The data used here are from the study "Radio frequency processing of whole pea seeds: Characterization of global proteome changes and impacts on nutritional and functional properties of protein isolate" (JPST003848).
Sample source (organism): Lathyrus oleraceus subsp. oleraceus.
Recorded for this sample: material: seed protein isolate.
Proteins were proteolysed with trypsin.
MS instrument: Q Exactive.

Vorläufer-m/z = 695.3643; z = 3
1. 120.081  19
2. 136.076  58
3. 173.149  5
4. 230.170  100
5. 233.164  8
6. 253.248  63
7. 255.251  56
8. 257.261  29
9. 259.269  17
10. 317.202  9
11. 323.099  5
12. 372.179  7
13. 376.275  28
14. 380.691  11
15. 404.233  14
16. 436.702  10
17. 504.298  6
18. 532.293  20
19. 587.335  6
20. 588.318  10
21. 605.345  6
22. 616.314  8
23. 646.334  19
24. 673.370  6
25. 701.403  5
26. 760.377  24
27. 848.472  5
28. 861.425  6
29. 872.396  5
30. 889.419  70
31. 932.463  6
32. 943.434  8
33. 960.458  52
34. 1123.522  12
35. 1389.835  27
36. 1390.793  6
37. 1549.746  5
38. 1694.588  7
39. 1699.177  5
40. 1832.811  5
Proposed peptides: not identified
Neutral mass: 2083.071 Da